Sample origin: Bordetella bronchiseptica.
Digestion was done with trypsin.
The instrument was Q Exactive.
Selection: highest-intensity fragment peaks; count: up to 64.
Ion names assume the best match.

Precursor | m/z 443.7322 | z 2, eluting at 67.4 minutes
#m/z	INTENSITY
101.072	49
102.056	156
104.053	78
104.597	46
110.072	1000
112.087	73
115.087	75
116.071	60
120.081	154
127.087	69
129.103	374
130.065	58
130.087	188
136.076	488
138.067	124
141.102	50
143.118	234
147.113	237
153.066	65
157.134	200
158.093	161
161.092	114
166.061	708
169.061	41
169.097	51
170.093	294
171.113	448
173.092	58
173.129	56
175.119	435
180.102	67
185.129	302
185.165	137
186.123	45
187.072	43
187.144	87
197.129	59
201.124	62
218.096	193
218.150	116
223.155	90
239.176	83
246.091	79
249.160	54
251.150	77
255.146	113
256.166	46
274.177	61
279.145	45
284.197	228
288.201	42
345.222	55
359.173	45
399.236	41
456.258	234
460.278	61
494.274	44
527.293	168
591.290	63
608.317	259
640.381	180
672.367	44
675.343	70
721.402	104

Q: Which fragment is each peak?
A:
175.119	y1 +R
494.274	y4 +YGV
608.317	y5 +N
721.402	y6 +I
166.061	b1 +(fo)-H
279.145	b2 +I
158.093	y1-17
591.290	y5-17
138.067	a1
251.150	a2
110.072	imm H
112.087	imm R-17
136.076	imm Y

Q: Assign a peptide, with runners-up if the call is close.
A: {"(fo)-HINYGVR": "probable, 85%", "none of these": "unlikely, 15%"}

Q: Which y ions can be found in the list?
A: y1, y4, y5 and y6.

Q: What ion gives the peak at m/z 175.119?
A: The peak at m/z 175.119 is assigned to y1, which represents the last residue (R), charge 1+.